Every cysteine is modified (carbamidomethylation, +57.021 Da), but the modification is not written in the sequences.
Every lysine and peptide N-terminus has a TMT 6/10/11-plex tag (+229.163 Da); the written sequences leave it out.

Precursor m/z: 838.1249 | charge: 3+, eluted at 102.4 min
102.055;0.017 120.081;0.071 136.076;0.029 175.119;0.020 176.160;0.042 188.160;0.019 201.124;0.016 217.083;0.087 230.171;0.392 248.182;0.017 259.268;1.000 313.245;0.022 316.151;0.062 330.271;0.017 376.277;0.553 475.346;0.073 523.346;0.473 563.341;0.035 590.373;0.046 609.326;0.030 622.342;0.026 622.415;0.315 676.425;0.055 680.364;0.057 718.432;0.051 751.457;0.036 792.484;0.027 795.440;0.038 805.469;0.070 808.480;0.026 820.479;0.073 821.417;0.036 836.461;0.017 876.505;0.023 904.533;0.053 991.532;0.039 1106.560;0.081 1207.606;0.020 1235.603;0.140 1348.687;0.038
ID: LGYIEADDELFISVQDVK
Match probability: 0.99
Precursor error: +0.6 ppm; Bonds covered: 13 of 17; Neutral mass: 2511.353 Da
Peak labels: 102.055: immonium E, 120.081: immonium F, 136.076: immonium Y, 230.171: tag ion, 376.277: y1+, 475.346: y2+, 563.341: b3+, 590.373: y3+, 676.425: b4+, 718.432: y4+, 805.469: b5+, 876.505: b6+, 904.533: y6+, 991.532: b7+, 1106.560: b8+, 1207.606: a9+, 1235.603: b9+, 1348.687: b10+

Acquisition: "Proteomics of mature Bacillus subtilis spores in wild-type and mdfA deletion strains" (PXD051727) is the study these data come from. The sample was prepared from Bacillus subtilis PY79. Experimental condition: strain: PY79; material: mature spores; extract: high pH reversed-phase peptide fraction; fraction: 3. The digestion used trypsin. For these measurements the instrument was Orbitrap Fusion.